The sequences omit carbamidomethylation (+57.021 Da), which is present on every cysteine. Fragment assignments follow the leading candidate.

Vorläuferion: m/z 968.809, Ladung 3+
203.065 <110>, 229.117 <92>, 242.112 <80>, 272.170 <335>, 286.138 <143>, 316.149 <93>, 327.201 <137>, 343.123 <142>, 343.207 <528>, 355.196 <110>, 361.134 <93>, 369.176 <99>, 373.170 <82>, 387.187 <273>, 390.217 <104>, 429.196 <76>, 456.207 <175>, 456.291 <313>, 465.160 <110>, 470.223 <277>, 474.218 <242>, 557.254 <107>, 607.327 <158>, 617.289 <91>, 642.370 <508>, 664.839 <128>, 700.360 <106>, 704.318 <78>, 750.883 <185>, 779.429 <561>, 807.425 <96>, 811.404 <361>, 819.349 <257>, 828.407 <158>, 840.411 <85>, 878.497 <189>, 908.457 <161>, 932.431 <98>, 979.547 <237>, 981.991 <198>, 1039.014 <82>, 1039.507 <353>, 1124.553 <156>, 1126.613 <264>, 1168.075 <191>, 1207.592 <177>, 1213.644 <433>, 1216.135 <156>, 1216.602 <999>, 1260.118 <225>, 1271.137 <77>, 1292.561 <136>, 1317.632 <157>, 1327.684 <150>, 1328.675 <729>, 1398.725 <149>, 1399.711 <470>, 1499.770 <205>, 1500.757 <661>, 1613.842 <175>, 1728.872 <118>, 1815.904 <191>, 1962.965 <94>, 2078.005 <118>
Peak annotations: 242.11 [int PSG] | 272.17 [y2] | 286.14 [int GLD] | 316.15 [int LDS] | 343.21 [y3] | 355.20 [int PSGI] | 369.18 [b4-H2O] | 373.17 [int GLDS] | 387.19 [b4] | 390.22 [y6++] | 456.21 [b5-H2O] | 456.29 [y4] | 465.16 [int DFSD] | 470.22 [int PSGID] | 474.22 [b5] | 607.33 [y10++] | 617.29 [int PSGIDF] | 642.37 [y5] | 779.43 [y6] | 828.41 [b9] | 878.50 [y7] | 979.55 [y8] | 1039.01 [y18++] | 1126.61 [y9] | 1207.59 [y22-NH3++] | 1213.64 [y10] | 1292.56 [b13] | 1327.68 [y11] | 1398.73 [y12] | 1499.77 [y13]
Top candidate: TGLDSPSGIDFSDITANSFTVHWIAPR
Confidence: secure, 99%
Elemental formula: C130H194N34O42
Monoisotopic mass: 2903.4090 Da
Matched intensity: 47%
Bond coverage: 16 of 26
Observed mass: 2903.405 Da

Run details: This one is from Canis lupus lupus. Experimental condition: material: periodontal ligament stem cells. The digesting enzyme was trypsin. Analysis was carried out on Q Exactive.